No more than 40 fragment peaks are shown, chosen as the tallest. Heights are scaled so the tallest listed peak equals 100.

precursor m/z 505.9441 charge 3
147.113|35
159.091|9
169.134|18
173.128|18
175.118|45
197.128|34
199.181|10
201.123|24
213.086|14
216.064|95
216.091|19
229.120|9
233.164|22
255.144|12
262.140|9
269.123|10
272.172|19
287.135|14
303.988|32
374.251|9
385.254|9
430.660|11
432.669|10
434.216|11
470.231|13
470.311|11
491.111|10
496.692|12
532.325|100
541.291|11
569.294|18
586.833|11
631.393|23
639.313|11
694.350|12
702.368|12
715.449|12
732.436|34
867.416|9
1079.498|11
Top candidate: PVTDGVSQTVFLPR
ID confidence: 99%
Chemical formula: C68H110N18O21
Intensity explained: 47%
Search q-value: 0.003
Precursor neutral mass: 1514.810 Da
Stretches of unproven order: P1-V2, T3-G5, S7-Q8
Annotated peaks: 169.134: a2+ | 173.128: internal-VT-CO | 175.118: y1+ | 197.128: b2+ | 201.123: internal-VT | 255.144: y2-NH3+ | 272.172: y2+ | 385.254: y3+ | 470.231: b5+ | 532.325: y4+ | 569.294: b6+ | 631.393: y5+ | 732.436: y6+ | 867.416: b9-H2O+

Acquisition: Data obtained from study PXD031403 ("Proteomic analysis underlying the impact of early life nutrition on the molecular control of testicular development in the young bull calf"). Organism(s): Bos taurus. The sample: material: testes parenchyma. Enzyme: trypsin. Instrument used: Q Exactive. Fragmentation used: HCD.